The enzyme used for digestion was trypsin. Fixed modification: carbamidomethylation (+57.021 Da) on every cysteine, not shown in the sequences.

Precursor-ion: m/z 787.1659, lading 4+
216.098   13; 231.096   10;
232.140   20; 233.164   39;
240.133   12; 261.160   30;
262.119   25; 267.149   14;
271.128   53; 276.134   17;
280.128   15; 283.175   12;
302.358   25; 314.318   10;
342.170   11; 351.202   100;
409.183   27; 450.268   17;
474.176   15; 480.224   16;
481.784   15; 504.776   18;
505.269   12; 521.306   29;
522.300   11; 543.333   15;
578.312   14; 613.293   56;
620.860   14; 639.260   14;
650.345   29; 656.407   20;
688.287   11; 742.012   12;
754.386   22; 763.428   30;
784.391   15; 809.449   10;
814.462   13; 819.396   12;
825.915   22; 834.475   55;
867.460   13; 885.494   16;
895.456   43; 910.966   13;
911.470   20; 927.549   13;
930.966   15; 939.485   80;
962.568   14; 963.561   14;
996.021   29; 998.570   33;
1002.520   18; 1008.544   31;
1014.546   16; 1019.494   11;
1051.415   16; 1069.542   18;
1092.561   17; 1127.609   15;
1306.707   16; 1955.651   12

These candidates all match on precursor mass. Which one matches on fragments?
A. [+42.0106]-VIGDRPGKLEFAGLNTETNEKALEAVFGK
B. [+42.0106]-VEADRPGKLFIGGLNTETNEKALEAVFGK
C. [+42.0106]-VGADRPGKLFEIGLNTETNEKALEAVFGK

Option B: [+42.0106]-VEADRPGKLFIGGLNTETNEKALEAVFGK. b and y ion matches: 13 for A, 23 for B and 13 for C.

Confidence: 99%
Annotated peaks: int. NT (216.098), int. TE (231.096), y5²⁺ (261.160), b2 (271.128), int. PGK (283.175), b3 (342.170), y3 (351.202), y4 (450.268), y9²⁺ (481.784), b9²⁺ (504.776), y5 (521.306), b10²⁺ (578.312), b5 (613.293), y6 (650.345), int. PGKLFI (656.407), y7 (763.428), y15²⁺ (825.915), y8 (834.475), a8 (867.460), b8 (895.456), y17²⁺ (910.966), b17-H2O²⁺ (911.470), y18-NH3²⁺ (930.966), y18²⁺ (939.485), y9 (962.568), y19²⁺ (996.021), b9 (1008.544), y20²⁺ (1069.542), b20²⁺ (1092.561), y12 (1306.707)